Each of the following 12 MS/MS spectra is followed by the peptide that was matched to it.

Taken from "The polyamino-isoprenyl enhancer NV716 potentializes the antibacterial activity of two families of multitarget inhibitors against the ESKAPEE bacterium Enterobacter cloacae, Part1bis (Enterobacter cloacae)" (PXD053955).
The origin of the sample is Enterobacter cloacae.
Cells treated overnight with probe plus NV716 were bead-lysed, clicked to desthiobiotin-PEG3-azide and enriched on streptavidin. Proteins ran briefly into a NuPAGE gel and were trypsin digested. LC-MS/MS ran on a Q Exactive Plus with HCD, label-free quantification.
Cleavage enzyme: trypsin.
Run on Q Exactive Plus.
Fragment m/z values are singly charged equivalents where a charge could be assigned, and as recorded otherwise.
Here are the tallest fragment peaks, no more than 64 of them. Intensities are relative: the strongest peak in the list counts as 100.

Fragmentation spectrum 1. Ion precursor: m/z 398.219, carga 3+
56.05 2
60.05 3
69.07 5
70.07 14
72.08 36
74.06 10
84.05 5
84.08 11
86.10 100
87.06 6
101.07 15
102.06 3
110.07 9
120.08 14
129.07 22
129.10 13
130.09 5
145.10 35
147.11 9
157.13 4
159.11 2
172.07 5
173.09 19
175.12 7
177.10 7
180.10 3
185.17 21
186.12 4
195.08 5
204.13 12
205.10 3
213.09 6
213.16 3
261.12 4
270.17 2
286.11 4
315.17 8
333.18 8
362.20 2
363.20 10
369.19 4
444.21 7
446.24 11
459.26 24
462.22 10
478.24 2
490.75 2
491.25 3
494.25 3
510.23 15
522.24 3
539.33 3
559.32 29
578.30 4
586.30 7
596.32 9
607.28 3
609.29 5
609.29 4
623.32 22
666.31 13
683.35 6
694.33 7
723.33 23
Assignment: IVGNNVHPGSAK, 90%
Ion assignments:
- imm(S), 60.05
- imm(P), 70.07
- imm(V), 72.08
- y1(2+), 74.06
- imm(K-NH3), 84.08
- imm(L/I), 86.10
- imm(N), 87.06
- imm(H), 110.07
- y1-H2O, 129.10
- y1-NH3, 130.09
- y1, 147.11
- y4-NH3(2+), 173.09
- a2, 185.17
- b2, 213.16
- int GNN, 286.11
- y4, 362.20
- y5, 459.26
- y10(2+), 490.75
- y10(2+) isotope, 491.25
- y6-H2O, 578.30
- y6, 596.32

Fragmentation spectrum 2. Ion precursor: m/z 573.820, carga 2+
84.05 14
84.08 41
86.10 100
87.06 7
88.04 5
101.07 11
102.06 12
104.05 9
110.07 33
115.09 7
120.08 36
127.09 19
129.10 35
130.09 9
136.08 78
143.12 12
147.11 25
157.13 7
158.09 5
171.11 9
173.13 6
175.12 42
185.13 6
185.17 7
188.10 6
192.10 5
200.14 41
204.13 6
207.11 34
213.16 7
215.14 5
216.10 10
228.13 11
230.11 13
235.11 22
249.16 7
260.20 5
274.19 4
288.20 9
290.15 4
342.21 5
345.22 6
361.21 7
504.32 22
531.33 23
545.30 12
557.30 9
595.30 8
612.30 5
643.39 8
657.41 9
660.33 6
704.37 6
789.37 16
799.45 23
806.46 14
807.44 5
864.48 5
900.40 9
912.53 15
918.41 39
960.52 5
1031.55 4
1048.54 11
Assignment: AYLSAHPFLK, 98%
Ion assignments:
- imm(K-NH3), 84.08
- imm(L/I), 86.10
- imm(H), 110.07
- imm(F), 120.08
- y1-H2O, 129.10
- y1-NH3, 130.09
- imm(Y), 136.08
- y1, 147.11
- a2, 207.11
- b2, 235.11
- y2, 260.20
- y4, 504.32
- y7, 799.45
- y8, 912.53

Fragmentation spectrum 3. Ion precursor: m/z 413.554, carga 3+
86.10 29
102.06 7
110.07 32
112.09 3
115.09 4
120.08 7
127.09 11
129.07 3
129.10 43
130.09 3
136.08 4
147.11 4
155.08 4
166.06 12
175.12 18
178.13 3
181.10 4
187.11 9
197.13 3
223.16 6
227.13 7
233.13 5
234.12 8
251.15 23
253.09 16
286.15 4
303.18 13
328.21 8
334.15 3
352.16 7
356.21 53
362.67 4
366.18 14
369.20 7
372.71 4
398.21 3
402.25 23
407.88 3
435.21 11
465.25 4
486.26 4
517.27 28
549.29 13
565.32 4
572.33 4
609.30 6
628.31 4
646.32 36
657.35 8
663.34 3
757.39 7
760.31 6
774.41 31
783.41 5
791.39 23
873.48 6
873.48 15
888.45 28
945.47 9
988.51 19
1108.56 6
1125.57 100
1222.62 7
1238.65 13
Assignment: LHDVKEDVQR, 99%
Ion assignments:
- imm(L/I), 86.10
- imm(E), 102.06
- imm(H), 110.07
- imm(R-NH3), 112.09
- y1, 175.12
- a2, 223.16
- b2, 251.15
- int HD, 253.09
- y2-NH3, 286.15
- y2, 303.18
- int HDV, 352.16
- b3, 366.18
- y3, 402.25
- parent-NH3(3+), 407.88
- b4, 465.25
- y4, 517.27
- y5-H2O, 628.31
- y5, 646.32
- y6-NH3, 757.39
- y6, 774.41
- y7, 873.48
- y8, 988.51
- y9, 1125.57
- parent, 1238.65

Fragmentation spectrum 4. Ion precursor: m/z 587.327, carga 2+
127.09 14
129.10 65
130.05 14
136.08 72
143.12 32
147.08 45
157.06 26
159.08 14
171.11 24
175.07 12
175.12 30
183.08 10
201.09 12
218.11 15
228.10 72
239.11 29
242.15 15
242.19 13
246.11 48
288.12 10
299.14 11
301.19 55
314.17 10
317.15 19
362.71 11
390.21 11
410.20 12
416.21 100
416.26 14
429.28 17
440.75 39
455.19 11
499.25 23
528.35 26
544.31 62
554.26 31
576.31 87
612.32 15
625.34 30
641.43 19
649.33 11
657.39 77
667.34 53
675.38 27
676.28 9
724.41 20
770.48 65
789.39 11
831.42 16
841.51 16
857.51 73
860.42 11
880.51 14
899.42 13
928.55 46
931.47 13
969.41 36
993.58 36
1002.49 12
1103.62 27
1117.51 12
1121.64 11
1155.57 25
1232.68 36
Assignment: SSAASLLKPTAQ, 99%
Ion assignments:
- y1-NH3, 130.05
- y1, 147.08
- b2-H2O, 157.06
- b2, 175.07
- y2-NH3, 201.09
- y2, 218.11
- b3-H2O, 228.10
- b3, 246.11
- b4-H2O, 299.14
- b4, 317.15
- y4, 416.21
- b6-H2O, 499.25
- y5, 544.31
- y6, 657.39
- y7, 770.48
- y8, 857.51
- y9, 928.55

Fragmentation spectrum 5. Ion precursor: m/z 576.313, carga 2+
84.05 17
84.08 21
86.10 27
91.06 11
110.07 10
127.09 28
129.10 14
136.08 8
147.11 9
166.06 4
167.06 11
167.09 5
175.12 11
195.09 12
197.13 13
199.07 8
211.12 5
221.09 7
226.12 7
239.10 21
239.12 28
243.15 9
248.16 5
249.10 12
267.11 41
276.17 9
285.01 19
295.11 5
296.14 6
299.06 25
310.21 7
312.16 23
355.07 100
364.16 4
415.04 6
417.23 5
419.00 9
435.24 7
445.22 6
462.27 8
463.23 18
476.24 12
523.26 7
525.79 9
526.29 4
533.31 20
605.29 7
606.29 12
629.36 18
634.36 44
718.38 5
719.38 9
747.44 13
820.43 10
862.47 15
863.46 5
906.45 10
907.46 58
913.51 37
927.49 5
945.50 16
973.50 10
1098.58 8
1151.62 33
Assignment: THGLNPGNLTK, 99%
Ion assignments:
- imm(K-NH3), 84.08
- imm(L/I), 86.10
- imm(H), 110.07
- y1-H2O, 129.10
- y1, 147.11
- a2, 211.12
- b2, 239.12
- y2, 248.16
- b3, 296.14
- b5, 523.26
- y10(2+), 525.79
- y6, 629.36
- y9, 913.51
- parent, 1151.62

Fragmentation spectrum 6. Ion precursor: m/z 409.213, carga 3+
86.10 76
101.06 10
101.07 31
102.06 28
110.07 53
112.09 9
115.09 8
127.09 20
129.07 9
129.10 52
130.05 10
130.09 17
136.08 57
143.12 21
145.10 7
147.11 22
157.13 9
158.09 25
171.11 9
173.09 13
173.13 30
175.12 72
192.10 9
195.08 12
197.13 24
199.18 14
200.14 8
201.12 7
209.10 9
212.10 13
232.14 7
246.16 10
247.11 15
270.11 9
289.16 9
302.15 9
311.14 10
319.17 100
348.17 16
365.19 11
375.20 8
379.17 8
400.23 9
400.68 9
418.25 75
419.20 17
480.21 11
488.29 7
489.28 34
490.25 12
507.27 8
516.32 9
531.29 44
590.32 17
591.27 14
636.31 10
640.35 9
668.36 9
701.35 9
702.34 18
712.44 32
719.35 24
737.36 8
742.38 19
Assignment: QVHAAETAVSGR, 99%
Ion assignments:
- a1, 101.07
- imm(E), 102.06
- imm(H), 110.07
- imm(R-NH3), 112.09
- int AV-CO, 143.12
- int TA-CO, 145.10
- y1-NH3, 158.09
- int AV, 171.11
- int TA, 173.09
- y1, 175.12
- a2, 200.14
- int HA, 209.10
- y2, 232.14
- y3-NH3, 302.15
- y3, 319.17
- b3-NH3, 348.17
- b3, 365.19
- y4-H2O, 400.23
- y4, 418.25
- b4-NH3, 419.20
- y5, 489.28
- b5-NH3, 490.25
- b5, 507.27
- y6, 590.32
- b6, 636.31
- y7-H2O, 701.35
- y7-NH3, 702.34
- b7-H2O, 719.35
- b7, 737.36

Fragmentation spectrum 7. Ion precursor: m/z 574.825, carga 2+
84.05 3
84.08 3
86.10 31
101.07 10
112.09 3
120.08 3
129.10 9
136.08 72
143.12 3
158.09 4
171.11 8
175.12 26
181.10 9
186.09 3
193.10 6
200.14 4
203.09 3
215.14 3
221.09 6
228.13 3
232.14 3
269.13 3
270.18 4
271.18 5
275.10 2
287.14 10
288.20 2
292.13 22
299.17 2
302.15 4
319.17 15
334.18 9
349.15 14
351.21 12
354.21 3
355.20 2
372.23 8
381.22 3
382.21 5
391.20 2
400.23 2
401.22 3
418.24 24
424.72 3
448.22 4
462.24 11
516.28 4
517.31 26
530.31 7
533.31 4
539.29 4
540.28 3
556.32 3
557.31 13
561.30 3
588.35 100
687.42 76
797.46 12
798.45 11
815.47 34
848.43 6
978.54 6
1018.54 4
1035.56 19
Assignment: LGYQVAVVSGR, 99%
Ion assignments:
- imm(Q-NH3), 84.05
- imm(L/I), 86.10
- imm(Q), 101.07
- imm(R-NH3), 112.09
- imm(Y), 136.08
- a2, 143.12
- y1-NH3, 158.09
- b2, 171.11
- y1, 175.12
- int GY-CO, 193.10
- int QV-CO, 200.14
- int GY, 221.09
- int QV, 228.13
- y2, 232.14
- int VAV, 270.18
- int YQ, 292.13
- int QVA, 299.17
- y3-NH3, 302.15
- y3, 319.17
- b3, 334.18
- int GYQ, 349.15
- int YQV, 391.20
- y4-NH3, 401.22
- y4, 418.24
- int GYQV, 448.22
- b4, 462.24
- y5, 517.31
- a5, 533.31
- b5, 561.30
- y6, 588.35
- y7, 687.42
- y8-H2O, 797.46
- y8-NH3, 798.45
- y8, 815.47
- y9, 978.54
- y10-NH3, 1018.54
- y10, 1035.56

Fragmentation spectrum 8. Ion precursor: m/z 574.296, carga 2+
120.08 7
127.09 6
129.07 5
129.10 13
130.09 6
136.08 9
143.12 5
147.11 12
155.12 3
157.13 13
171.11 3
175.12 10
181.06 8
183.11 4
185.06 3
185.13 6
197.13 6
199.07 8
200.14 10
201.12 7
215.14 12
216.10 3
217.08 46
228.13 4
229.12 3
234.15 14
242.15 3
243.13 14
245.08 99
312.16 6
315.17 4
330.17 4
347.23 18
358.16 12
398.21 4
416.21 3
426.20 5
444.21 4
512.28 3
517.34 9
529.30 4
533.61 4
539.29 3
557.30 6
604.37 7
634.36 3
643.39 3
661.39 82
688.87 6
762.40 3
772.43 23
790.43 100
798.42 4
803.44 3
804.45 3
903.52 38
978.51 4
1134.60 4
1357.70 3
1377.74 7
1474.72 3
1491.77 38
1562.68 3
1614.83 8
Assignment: DEIEGSGILSK, 99%
Ion assignments:
- y1-H2O, 129.10
- y1-NH3, 130.09
- int GI-CO, 143.12
- y1, 147.11
- int GI, 171.11
- int LS-H2O, 183.11
- int LS, 201.12
- int EI-CO, 215.14
- a2, 217.08
- y2, 234.15
- int EI, 243.13
- b2, 245.08
- int GSGI, 315.17
- a3, 330.17
- y3, 347.23
- b3, 358.16
- y5, 517.34
- y6, 604.37
- y7-H2O, 643.39
- y7, 661.39
- y8-H2O, 772.43
- y8, 790.43
- y9, 903.52

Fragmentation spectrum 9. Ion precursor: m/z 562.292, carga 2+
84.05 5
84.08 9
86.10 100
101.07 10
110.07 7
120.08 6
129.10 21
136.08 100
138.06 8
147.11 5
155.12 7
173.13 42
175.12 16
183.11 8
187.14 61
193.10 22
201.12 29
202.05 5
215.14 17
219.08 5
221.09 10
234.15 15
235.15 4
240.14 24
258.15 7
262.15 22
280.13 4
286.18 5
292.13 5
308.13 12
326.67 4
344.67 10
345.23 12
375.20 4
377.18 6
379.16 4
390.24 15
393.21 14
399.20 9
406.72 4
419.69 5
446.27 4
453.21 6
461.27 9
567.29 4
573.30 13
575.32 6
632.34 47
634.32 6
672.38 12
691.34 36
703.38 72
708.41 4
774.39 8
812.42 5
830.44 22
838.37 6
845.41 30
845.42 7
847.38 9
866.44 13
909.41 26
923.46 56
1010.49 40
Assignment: LSGYAGNAGVSK, 99%
Ion assignments:
- imm(K-NH3), 84.08
- imm(L/I), 86.10
- y1-H2O, 129.10
- imm(Y), 136.08
- y1, 147.11
- a2, 173.13
- b2-H2O, 183.11
- int GY-CO, 193.10
- b2, 201.12
- int GY, 221.09
- y2, 234.15
- b3-H2O, 240.14
- b3, 258.15
- int GYA, 292.13
- int SGY, 308.13
- int SGYA, 379.16
- y4, 390.24
- y5, 461.27
- y6, 575.32
- y7, 632.34
- y8, 703.38
- y9, 866.44
- y10, 923.46
- y11, 1010.49

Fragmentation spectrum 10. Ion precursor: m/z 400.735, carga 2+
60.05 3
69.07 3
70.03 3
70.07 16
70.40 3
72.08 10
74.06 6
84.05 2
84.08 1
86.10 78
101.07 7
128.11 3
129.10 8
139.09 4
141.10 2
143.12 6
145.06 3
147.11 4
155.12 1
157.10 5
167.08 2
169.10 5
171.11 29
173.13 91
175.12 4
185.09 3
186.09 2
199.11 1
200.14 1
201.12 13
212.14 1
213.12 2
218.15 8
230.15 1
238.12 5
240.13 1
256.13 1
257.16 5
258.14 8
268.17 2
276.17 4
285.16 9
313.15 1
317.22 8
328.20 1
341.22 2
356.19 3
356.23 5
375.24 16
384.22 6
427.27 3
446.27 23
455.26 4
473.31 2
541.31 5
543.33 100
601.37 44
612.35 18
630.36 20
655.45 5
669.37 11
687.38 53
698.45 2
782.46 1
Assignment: IGSPAVTR, 99%
Ion assignments:
- imm(S), 60.05
- imm(P), 70.07
- imm(V), 72.08
- imm(T), 74.06
- imm(L/I), 86.10
- int PA-CO, 141.10
- a2, 143.12
- int GS, 145.06
- int SP-CO, 157.10
- int SP-H2O, 167.08
- int PA, 169.10
- b2, 171.11
- int VT-CO, 173.13
- y1, 175.12
- int SP, 185.09
- int VT, 201.12
- a3, 230.15
- int SPA-H2O, 238.12
- b3-H2O, 240.13
- int SPA, 256.13
- b3, 258.14
- int PAV, 268.17
- y2, 276.17
- int GSPA, 313.15
- y3, 375.24
- y4, 446.27
- y5, 543.33
- y6-H2O, 612.35
- y6, 630.36
- y7-H2O, 669.37
- y7, 687.38

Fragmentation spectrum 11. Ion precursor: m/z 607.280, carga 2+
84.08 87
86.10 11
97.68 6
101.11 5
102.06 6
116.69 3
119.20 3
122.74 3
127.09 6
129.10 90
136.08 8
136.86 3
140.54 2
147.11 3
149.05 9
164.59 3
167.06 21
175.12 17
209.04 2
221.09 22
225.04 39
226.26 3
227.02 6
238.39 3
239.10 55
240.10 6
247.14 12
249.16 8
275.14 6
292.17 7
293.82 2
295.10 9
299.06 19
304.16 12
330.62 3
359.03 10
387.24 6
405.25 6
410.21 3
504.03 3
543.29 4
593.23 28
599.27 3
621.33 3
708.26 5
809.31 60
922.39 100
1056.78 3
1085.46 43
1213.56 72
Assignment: KYITDC[+57.0215]EER, 99%
Ion assignments:
- imm(K-NH3), 84.08
- imm(L/I), 86.10
- a1, 101.11
- imm(E), 102.06
- imm(Y), 136.08
- y1, 175.12
- b2-NH3, 275.14
- b2, 292.17
- y2, 304.16
- b3-H2O, 387.24
- b3, 405.25
- y4, 593.23
- b5, 621.33
- y5, 708.26
- y6, 809.31
- y7, 922.39
- y8, 1085.46
- parent, 1213.56

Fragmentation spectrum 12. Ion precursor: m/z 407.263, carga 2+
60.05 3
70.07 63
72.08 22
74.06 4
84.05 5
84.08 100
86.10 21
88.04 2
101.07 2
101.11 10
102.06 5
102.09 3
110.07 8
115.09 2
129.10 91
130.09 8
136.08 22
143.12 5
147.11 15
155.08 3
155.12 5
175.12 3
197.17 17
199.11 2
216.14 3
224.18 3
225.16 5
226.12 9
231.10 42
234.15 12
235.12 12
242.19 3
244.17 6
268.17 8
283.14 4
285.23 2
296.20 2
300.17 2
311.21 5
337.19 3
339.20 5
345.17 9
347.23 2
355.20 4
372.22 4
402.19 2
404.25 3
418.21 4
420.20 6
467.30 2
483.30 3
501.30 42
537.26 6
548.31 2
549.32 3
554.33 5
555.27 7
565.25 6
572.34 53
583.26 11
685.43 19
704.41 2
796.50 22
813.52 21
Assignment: KIAPGLSK, 99%
Ion assignments:
- imm(S), 60.05
- imm(P), 70.07
- imm(K-NH3), 84.08
- imm(L/I), 86.10
- a1, 101.11
- y1-H2O, 129.10
- y1-NH3, 130.09
- y1, 147.11
- y2-H2O, 216.14
- b2-H2O, 224.18
- b2-NH3, 225.16
- int APG, 226.12
- y2, 234.15
- b2, 242.19
- int PGL, 268.17
- a3, 285.23
- b3-NH3, 296.20
- int IAPG, 339.20
- y3, 347.23
- int PGLS, 355.20
- y4, 404.25
- b5, 467.30
- y5-H2O, 483.30
- y5, 501.30
- y6-H2O, 554.33
- y6, 572.34
- y7, 685.43
- parent, 813.52